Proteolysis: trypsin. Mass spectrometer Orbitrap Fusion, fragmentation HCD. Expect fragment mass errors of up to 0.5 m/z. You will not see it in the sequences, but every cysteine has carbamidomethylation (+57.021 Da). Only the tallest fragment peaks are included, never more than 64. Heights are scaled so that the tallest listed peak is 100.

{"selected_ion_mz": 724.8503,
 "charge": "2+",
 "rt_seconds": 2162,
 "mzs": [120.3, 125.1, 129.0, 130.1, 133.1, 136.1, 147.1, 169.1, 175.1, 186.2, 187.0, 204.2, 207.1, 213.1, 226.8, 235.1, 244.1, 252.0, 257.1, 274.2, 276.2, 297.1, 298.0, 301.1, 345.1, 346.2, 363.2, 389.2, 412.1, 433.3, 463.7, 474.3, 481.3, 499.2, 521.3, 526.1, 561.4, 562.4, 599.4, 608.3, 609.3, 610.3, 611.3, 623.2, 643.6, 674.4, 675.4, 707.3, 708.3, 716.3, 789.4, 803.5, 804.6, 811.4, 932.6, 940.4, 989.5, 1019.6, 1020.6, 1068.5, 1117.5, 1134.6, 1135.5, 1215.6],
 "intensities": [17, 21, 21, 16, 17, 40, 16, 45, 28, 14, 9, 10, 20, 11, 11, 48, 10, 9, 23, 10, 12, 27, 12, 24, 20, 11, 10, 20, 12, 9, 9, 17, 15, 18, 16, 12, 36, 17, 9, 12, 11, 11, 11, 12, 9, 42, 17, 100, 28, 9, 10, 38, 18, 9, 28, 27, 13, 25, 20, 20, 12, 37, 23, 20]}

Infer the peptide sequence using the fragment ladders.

Precursor at m/z 724.8503 and 2+, hence neutral mass 1447.686 Da.

The y ladder begins at 19.018 (water plus a proton) and is read from the C-terminus:
y1 175.1: +156.1 = R
y2 274.2: +99.1 = V
y4 474.3: +200.1 = a mass that would fit A + E, or L/I + S, or T + V
y5 561.4: +87.1 = S
y6 674.4: +113.0 = L/I
y7 803.5: +129.1 = E
y8 932.6: +129.1 = E
y9 1019.6: +87.0 = S
y10 1134.6: +115.0 = D
Spacing between the final y ion and MH+: 314.1 = a mass that would fit K/Q + W

These steps get as far as (314.1 Da)DSEELS(200.1 Da)VR, leaving the gaps open. Each L may be isoleucine.

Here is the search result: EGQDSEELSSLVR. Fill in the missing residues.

314.1 = EGQ (calculated 314.123)
200.1 = SL (calculated 200.116)
The peptide's calculated mass is 1447.679 Da.

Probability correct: 0.99
Marked peaks:
b2-H2O	169.1
y1	175.1
y2	274.2
b3-H2O	297.1
b4-H2O	412.1
y4	474.3
b5-H2O	499.2
y5	561.4
y5 13C	562.4
y6	674.4
y6 13C	675.4
y7	803.5
y7 13C	804.6
y8	932.6
y9	1019.6
y9 13C	1020.6
y10-NH3	1117.5
y10	1134.6
y10 13C	1135.5